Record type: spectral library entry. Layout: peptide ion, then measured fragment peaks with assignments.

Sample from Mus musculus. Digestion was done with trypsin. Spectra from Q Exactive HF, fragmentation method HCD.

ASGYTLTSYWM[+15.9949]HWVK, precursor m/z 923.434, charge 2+
129.102 22 y1-H2O
130.064 11
130.086 18 y1-NH3
131.082 6 a2
135.692 6
136.076 75 imm(Y)
141.065 8 b2-H2O
145.061 7
147.113 18 y1
159.076 15 b2
159.092 28 imm(W)
159.112 10
183.149 7
193.097 26
198.087 34 b3-H2O
201.125 7
210.079 14
211.144 8
215.468 21
216.098 14 b3
217.079 7
221.093 8
221.128 17
224.394 6
227.103 7
237.122 7
246.181 11 y2
247.106 9
249.123 15
265.119 12
299.134 10
302.318 7
304.127 10 int(GYT-H2O)
308.124 9 int(SGY)
322.141 7 int(GYT)
323.208 8
326.173 7
332.159 8
333.159 9
350.171 6
351.164 57 a4
377.165 6
379.160 12 b4
391.160 21
405.165 15
407.193 7
409.171 7 int(SGYT)
412.921 6
432.259 12 y3
434.199 6
435.192 7
444.190 9
446.203 8
452.216 7 a5
462.195 20 b5-H2O
480.208 21 b5
481.199 10
504.235 12
538.237 8
564.250 7
566.366 13
581.280 9
591.249 12
609.266 18
627.271 9
633.312 43
650.339 49
708.296 6
731.291 7
773.351 7
806.328 8
811.365 9
825.439 7
836.423 60
849.436 8
849.587 9
853.373 8
906.408 9
914.923 10 parent-NH3^2
917.433 9
956.408 9
987.413 14
999.475 52
1100.531 71
1135.516 8
1139.545 8
1201.294 8
1201.578 100
1203.564 25
1348.642 63 y10-H2O
1449.688 44 y11-H2O
1450.685 49 y11-NH3
ID confidence: 99%